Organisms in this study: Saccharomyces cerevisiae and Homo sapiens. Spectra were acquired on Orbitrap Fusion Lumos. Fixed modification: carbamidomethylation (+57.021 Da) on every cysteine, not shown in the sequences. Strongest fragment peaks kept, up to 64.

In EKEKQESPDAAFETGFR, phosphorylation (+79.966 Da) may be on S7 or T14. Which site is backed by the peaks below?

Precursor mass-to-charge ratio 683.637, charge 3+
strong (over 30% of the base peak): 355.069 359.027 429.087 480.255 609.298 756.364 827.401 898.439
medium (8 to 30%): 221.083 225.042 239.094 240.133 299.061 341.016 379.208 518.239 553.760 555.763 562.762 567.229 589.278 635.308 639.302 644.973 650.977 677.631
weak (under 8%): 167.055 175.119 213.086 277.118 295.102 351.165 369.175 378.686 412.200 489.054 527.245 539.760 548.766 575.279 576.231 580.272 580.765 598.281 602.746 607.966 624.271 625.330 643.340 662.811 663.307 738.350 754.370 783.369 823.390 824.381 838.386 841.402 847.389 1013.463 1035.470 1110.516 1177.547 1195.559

Looking at y5 at 609.298, y6 at 756.364 and y7 at 827.401, the match is with S7, not with T14. S7 bears the modification, and the peptide is EKEKQES(ph)PDAAFETGFR.

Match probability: 99%
Assigned peaks: 175.12 y1, 379.21 y3, 480.26 y4, 609.30 y5, 756.36 y6, 378.69 y6^2, 827.40 y7, 898.44 y8, 1013.46 y9, 1110.52 y10, 555.76 y10^2, 643.34 b5, 576.23 b9^2, 738.35 y6-18, 847.39 y15-98^2, 240.13 b2-18, 369.18 b3-18, 625.33 b5-18, 754.37 b6-18, 841.40 b7-98, 527.25 b9-98^2, 567.23 b9-18^2, 562.76 b10-98^2, 602.75 b10-18^2, 1195.56 b11-98, 598.28 b11-98^2, 650.98 prec-98^3, 677.63 prec-18^3, 213.09 int(PD), 277.12 int(FE)